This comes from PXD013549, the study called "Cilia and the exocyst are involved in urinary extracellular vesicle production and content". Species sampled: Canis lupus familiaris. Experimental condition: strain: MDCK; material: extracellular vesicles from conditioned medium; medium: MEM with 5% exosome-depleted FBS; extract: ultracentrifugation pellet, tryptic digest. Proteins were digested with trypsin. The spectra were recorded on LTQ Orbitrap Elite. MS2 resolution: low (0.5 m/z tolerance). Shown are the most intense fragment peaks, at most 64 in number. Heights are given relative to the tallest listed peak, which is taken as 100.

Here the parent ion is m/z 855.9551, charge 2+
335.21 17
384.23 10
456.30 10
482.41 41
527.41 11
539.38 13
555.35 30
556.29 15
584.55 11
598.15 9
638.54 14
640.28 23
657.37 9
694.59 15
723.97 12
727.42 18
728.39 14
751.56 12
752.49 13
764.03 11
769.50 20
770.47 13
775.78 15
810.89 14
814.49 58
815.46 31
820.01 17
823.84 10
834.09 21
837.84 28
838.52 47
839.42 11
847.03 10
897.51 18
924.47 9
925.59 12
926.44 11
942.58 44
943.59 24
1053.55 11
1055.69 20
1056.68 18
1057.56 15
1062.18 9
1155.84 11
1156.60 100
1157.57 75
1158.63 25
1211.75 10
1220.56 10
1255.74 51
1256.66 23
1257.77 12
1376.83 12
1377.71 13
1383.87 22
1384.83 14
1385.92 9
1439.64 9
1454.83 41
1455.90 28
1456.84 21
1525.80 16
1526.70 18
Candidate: (+57.02)-KAAQVTIQSSGTFSTK (70%) or K(+57.02)AAQVTIQSSGTFSTK (20%)
Organism: Bos taurus
Labelled peaks, assuming the first: 335.21 = y3, 482.41 = y4, 640.28 = y6, 727.42 = y7, 814.49 = y8, 942.58 = y9, 1055.69 = y10, 1156.60 = y11, 1255.74 = y12, 1383.87 = y13, 1454.83 = y14, 1525.80 = y15, 456.30 = b4, 555.35 = b5, 769.50 = b7, 897.51 = b8, 1376.83 = b13, 924.47 = y9-H2O, 925.59 = y9-NH3, 638.54 = b6-H2O, 751.56 = b7-H2O, 752.49 = b7-NH3, 1053.55 = b10-H2O, 1211.75 = b12-H2O, 527.41 = a5, 847.03 = prec-H2O 2+, 556.29 = b5 iso1, 815.46 = y8 iso1, 943.59 = y9 iso1, 1157.57 = y11 iso1, 1256.66 = y12 iso1, 1384.83 = y13 iso1, 1455.90 = y14 iso1, 1526.70 = y15 iso1